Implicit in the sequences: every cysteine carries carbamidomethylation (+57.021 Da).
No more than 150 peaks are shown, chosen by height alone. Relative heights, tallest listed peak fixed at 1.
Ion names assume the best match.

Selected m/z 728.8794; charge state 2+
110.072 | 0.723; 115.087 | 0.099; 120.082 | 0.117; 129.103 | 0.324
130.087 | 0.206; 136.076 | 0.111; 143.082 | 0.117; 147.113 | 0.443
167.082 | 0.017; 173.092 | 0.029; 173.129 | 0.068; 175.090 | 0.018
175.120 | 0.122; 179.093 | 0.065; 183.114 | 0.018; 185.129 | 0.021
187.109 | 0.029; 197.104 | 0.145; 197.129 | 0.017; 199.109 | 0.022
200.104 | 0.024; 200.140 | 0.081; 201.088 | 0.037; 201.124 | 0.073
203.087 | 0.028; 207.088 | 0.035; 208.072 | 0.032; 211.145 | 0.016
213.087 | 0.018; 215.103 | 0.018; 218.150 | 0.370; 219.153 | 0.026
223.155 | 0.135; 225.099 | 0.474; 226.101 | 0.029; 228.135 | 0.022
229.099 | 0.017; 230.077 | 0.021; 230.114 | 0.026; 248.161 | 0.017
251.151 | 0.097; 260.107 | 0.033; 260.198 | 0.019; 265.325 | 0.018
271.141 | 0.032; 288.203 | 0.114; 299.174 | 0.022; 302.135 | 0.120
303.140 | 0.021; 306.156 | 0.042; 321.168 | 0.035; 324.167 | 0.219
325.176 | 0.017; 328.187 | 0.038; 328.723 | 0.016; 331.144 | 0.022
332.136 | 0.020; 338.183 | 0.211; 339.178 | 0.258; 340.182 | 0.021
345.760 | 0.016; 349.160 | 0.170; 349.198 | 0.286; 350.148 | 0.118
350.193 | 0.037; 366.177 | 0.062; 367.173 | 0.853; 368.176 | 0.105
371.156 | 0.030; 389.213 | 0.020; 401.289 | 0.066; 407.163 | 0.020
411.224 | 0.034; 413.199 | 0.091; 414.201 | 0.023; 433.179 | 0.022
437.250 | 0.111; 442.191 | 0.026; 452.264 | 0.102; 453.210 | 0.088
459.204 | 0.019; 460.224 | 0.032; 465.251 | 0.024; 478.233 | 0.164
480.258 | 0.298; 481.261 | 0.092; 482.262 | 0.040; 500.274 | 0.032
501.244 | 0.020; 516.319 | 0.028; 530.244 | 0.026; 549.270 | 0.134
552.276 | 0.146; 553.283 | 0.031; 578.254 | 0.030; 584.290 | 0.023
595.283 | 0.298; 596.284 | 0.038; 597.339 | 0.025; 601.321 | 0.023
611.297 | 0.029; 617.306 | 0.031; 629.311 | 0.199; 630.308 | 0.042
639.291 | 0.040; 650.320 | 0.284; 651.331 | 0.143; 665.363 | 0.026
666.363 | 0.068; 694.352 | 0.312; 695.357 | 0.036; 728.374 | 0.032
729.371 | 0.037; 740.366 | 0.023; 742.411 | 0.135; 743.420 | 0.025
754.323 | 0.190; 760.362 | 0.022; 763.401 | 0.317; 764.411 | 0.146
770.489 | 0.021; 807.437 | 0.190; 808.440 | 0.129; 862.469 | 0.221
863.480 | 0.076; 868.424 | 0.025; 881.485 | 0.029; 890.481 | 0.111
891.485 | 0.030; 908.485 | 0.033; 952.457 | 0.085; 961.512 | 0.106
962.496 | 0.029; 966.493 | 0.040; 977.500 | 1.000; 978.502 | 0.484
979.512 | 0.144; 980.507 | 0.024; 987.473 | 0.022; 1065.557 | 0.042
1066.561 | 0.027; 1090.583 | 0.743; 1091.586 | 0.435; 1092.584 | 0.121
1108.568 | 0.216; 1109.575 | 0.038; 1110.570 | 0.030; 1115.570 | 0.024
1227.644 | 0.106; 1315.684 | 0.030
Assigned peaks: y(1) +K (147.113) | y(2) +A (218.150) | y(4) +EM (478.233) | y(5) +A (549.270) | y(6) +T (650.320) | y(7) +I (763.401) | y(8) +V (862.469) | y(9) +D (977.500) | y(10) +I (1090.583) | y(11) +H (1227.644) | b(1) +[Carbamyl]-V (143.082) | b(2) +S (230.114) | b(3) +H (367.173) | b(4) +I (480.258) | b(5) +D (595.283) | b(6) +V (694.352) | b(7) +I (807.437) | b(8) +T (908.485) | b(10) +AE (1108.568) | y(1)-H2O (129.103) | y(1)-NH3 (130.087) | y(2)-H2O (200.140) | y(2)-NH3 (201.124) | y(4)-H2O (460.224) | b(3)-H2O (349.160) | b(8)-H2O (890.481) | b(9)-H2O (961.512) | b(11)-H2O^2 (611.297) | a(1) (115.087) | a(3) (339.178) | a(4) (452.264) | a(6) (666.363) | internal TA (173.092) | internal MA-CO (175.090) | internal DV-CO (187.109) | internal SH-CO (197.104) | internal AE (201.088) | internal MA (203.087) | internal SH-H2O (207.088) | internal DV (215.103) | internal HI-CO (223.155) | internal SH (225.099) | internal HI (251.151) | internal TAE (302.135) | internal IDV (328.187) | internal SHI (338.183) | internal HID (366.177) | internal TAEM (433.179) | internal SHID (453.210) | H immonium (110.072) | y(2) M+1 (219.153) | internal SH M+1 (226.101) | internal TAE M+1 (303.140) | a(3) M+1 (340.182) | b(3) M+1 (368.176) | b(4) M+1 (481.261) | b(4) M+2 (482.262) | b(5) M+1 (596.284) | b(6) M+1 (695.357) | y(7) M+1 (764.411) | b(7) M+1 (808.440) | y(8) M+1 (863.480) | b(8)-H2O M+1 (891.485) | y(9) M+1 (978.502) | y(9) M+2 (979.512) | y(9) M+3 (980.507) | y(10) M+1 (1091.586) | y(10) M+2 (1092.584) | b(10) M+1 (1109.575) | b(10) M+2 (1110.570)
Interpretation: [Carbamyl]-VSHIDVITAEMAK (0.99)
Molecular formula: C62H105N17O21S | Monoisotopic mass: 1455.7392 Da | Intensity explained: 75% | Backbone bonds with an ion: 12 of 12 | Organism: Homo sapiens | Precursor neutral mass: 1455.744 Da | Residues whose order the peaks leave open: none

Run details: Species: Homo sapiens. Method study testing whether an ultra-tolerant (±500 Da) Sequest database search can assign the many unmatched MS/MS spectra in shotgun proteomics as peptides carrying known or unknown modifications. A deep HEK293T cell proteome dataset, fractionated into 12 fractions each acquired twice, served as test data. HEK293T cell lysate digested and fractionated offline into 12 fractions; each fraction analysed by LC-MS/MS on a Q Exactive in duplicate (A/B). The sample: strain: HEK293T; material: cells; method: Q Exactive, data-dependent MS/MS. The peptides result from digestion with trypsin. Spectra were acquired by HCD fragmentation.